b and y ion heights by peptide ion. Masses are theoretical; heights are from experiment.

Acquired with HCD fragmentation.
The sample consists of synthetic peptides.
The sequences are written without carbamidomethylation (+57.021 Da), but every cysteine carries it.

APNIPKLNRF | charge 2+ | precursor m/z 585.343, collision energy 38
166.086: 3 (y1), 169.097: 8 (b2), 283.140: 27 (b3), 387.735: 7 (y6++), 396.224: 5 (b4), 436.230: 2 (y3), 444.277: 1 (y7++), 549.314: 5 (y4), 549.825: 7 (y9++), 677.409: 5 (y5)
774.462: 100 (y6), 887.546: 8 (y7), 1001.589: 11 (y8)

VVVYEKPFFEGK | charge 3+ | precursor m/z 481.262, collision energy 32
147.113: 5 (y1), 199.144: 54 (b2), 204.134: 29 (y2), 298.213: 3 (b3), 333.177: 8 (y3), 362.687: 3 (y6++), 426.734: 10 (y7++), 480.245: 15 (y4), 491.256: 6 (y8++), 572.787: 44 (y9++)
622.322: 39 (y10++), 627.314: 7 (y5), 671.856: 5 (y11++), 724.366: 100 (y6), 852.461: 27 (y7), 981.504: 30 (y8), 1144.567: 17 (y9)

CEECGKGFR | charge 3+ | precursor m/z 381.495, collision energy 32
175.119: 27 (y1), 254.156: 4 (y4++), 282.666: 13 (y5++), 290.081: 8 (b2), 322.187: 8 (y2), 362.682: 43 (y6++), 379.209: 100 (y3), 419.123: 3 (b3), 427.203: 8 (y7++), 491.724: 7 (y8++)
507.304: 16 (y4), 564.325: 48 (y5), 724.356: 19 (y6), 853.398: 1 (y7)

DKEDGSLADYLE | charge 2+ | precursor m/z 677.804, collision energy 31
148.060: 64 (y1), 244.129: 6 (b2), 261.145: 60 (y2), 373.172: 20 (b3), 408.690: 6 (b8++), 424.208: 6 (y3), 466.204: 17 (b9++), 488.199: 16 (b4), 545.220: 5 (b5), 547.735: 4 (b10++)
610.272: 5 (y5), 632.252: 10 (b6), 745.336: 17 (b7), 816.373: 16 (b8), 931.400: 100 (b9), 1094.464: 56 (b10), 1207.548: 11 (b11)

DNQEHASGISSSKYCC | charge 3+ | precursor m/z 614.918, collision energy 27
179.048: 51 (y1), 230.077: 12 (b2), 339.079: 23 (y2), 358.136: 3 (b3), 359.138: 2 (y5++), 391.657: 2 (b7++), 402.654: 15 (y6++), 420.168: 10 (b8++), 446.170: 24 (y7++), 476.710: 9 (b9++)
487.178: 2 (b4), 502.142: 15 (y3), 502.712: 6 (y8++), 520.226: 17 (b10++), 610.258: 1 (y11++), 624.237: 9 (b5), 630.237: 21 (y4), 678.787: 4 (y12++), 695.274: 14 (b6), 717.269: 61 (y5)
743.308: 5 (y13++), 752.837: 7 (b14++), 782.306: 13 (b7), 804.302: 66 (y6), 807.338: 7 (y14++), 832.852: 9 (b15++), 839.328: 95 (b8), 891.333: 100 (y7), 952.412: 44 (b9), 1004.418: 2 (y8)
1039.444: 4 (b10), 1061.439: 2 (y9), 1126.476: 2 (b11), 1213.508: 1 (b12)

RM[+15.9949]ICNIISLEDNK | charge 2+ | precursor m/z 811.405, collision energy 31
147.113: 30 (y1), 261.156: 100 (y2), 376.183: 43 (y3), 402.696: 11 (b6++), 502.754: 10 (b8++), 505.225: 31 (y4), 577.258: 10 (b4), 618.309: 19 (y5), 691.301: 12 (b5), 705.341: 61 (y6)
804.385: 24 (b6), 917.470: 67 (b7), 1004.502: 35 (b8), 1117.586: 19 (b9), 1246.628: 37 (b10), 1361.655: 27 (b11)

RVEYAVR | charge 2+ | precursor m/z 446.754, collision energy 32
175.119: 100 (y1), 256.177: 3 (b2), 274.187: 3 (y2), 310.164: 2 (b5++), 345.224: 5 (y3), 385.219: 22 (b3), 508.288: 27 (y4), 548.283: 23 (b4), 619.320: 86 (b5), 637.330: 38 (y5)
718.388: 51 (b6), 736.399: 45 (y6)

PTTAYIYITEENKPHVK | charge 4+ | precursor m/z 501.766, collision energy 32
147.113: 12 (y1), 199.108: 6 (b2), 246.181: 10 (y2), 300.155: 10 (b3), 361.719: 2 (y6++), 371.193: 41 (b4), 383.240: 4 (y3), 426.240: 6 (y7++), 453.242: 2 (y11+++), 480.293: 42 (y4)
490.762: 14 (y8++), 534.256: 64 (b5), 541.285: 100 (y9++), 597.828: 57 (y10++), 608.388: 6 (y5), 647.340: 26 (b6), 679.359: 48 (y11++), 722.431: 14 (y6), 735.901: 4 (y12++), 810.403: 5 (b7)
811.409: 4 (b14++), 851.473: 18 (y7), 980.516: 14 (y8), 1081.564: 27 (y9)